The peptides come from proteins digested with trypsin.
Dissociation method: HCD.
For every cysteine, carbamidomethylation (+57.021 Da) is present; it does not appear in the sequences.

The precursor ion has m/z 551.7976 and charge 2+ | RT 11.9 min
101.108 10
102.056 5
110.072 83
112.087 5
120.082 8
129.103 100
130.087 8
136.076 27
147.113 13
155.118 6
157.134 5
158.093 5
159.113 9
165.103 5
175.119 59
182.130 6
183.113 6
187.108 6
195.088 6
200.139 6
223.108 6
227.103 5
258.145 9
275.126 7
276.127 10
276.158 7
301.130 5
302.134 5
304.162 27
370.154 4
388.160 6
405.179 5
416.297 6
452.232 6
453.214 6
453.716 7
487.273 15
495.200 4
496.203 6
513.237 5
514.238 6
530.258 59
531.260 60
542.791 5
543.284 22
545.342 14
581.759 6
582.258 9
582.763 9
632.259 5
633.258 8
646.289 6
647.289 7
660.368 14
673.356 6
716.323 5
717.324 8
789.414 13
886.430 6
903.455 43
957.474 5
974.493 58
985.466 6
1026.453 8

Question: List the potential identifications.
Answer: KANEDELKR
Confidence in the match: 0.99

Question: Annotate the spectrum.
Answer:
ion	m/z
a1	101.108
imm. E	102.056
imm. R-NH3	112.087
y1-NH3	158.093
y1	175.119
b2-H2O	182.130
b2-NH3	183.113
b2	200.139
y3	416.297
y7^2+	452.232
precursor-H2O^2+	542.791
precursor-NH3^2+	543.284
y4	545.342
y5	660.368
y6	789.414
y7-NH3	886.430
y7	903.455
y8-NH3	957.474
y8	974.493